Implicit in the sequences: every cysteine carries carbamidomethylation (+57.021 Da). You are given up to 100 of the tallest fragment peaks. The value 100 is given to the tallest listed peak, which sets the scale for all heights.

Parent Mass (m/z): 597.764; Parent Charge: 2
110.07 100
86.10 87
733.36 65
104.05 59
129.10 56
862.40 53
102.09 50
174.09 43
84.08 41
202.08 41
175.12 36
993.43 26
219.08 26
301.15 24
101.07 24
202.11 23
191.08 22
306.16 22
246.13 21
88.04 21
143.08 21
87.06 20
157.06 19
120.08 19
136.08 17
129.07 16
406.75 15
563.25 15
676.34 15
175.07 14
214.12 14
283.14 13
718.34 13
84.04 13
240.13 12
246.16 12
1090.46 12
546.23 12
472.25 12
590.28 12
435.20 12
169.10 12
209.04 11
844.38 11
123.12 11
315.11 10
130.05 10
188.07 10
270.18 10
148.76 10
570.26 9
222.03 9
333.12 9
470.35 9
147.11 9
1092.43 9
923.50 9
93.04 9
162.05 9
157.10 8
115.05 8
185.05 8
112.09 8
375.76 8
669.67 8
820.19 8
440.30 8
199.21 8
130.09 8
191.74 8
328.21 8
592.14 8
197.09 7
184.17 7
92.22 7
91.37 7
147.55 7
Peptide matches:
1. NSMEGLQEMR, 99%
Modifications: none
Molecular formula: C46H79N15O18S2
Calculated monoisotopic mass: 1193.5169 Da
Bond coverage: 8 of 9
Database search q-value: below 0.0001
Organism: Nitrospira moscoviensis
Measured neutral mass: 1193.513 Da
Assignments: [(86.10, "immonium L/I"), (733.36, "y6"), (104.05, "immonium M"), (862.40, "y7"), (174.09, "a2"), (202.08, "b2"), (175.12, "y1"), (993.43, "y8"), (101.07, "immonium Q"), (306.16, "y2"), (87.06, "a1"), (563.25, "y4"), (676.34, "y5"), (84.04, "immonium E-18"), (546.23, "y4-17"), (435.20, "y3"), (844.38, "y7-18"), (315.11, "b3-18"), (333.12, "b3"), (185.05, "b2-17"), (112.09, "immonium R-17")]

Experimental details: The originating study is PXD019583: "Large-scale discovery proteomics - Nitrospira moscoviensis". The analysed material came from Nitrospira moscoviensis. Sample conditions: run type: fraction series; strain: M-1; genome: NZ_CP011801.1; material: cells; medium: NOB mineral salts medium with nitrite; setting: membrane bioreactor, steady state; extract: soluble protein fraction, high pH reversed-phase fractionated; fraction: high pH fraction 8. Digestion enzyme: trypsin. The mass spectrometer used for acquisition was Q Exactive.